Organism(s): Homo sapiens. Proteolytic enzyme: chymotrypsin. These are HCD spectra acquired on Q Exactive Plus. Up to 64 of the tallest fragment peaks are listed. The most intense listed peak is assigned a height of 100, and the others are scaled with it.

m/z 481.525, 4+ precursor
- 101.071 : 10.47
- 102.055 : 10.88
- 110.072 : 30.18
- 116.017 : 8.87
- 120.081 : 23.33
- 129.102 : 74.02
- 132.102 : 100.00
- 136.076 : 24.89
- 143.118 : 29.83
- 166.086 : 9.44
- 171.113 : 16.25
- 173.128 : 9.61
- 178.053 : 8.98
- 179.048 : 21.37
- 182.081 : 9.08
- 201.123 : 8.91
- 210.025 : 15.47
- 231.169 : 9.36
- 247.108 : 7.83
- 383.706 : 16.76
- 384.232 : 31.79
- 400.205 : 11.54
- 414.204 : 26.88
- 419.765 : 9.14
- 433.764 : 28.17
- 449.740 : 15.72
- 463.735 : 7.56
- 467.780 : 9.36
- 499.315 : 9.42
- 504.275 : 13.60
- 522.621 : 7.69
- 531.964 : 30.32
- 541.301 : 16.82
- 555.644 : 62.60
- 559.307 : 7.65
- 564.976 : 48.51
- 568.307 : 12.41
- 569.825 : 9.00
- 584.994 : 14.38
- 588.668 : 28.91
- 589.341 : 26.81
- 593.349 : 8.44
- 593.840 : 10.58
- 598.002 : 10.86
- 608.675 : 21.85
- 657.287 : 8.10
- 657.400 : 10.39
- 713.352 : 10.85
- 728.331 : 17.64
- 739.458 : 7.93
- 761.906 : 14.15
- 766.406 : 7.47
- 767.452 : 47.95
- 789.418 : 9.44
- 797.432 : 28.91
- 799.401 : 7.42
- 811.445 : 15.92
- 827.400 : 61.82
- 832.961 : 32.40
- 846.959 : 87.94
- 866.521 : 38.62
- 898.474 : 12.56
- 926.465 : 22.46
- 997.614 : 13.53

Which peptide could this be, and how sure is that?
VAQREENVPKNRSLAVL 99%

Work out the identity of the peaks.
132.10 is y1 | 846.96 is b15^2 | 827.40 is b7 | 564.98 is b15^3 | 143.12 is a2 | 414.20 is b7^2 | 926.47 is b8 | 608.68 is y16^3 | 541.30 is b14^3 | 171.11 is b2 | 811.45 is b14^2 | 584.99 is y15^3 | 997.61 is y9 | 898.47 is a8 | 102.06 is imm E | 598.00 is b16^3 | 713.35 is b6 | 101.07 is imm Q | 499.32 is y9^2 | 231.17 is y2 | 463.74 is b8^2 | 799.40 is a7

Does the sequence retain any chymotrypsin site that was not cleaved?
1 in total, after L14.

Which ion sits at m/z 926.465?
m/z: 926.465 | Ion: b8 | Description: the first 8 residues (VAQREENV), charge 1+

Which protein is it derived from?
Receptor-type tyrosine-protein phosphatase N2 (PTPRN2, Q92932), residues 764 to 780.

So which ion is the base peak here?
That's y1 at m/z 132.102, in other words the last residue (L), charge 1+.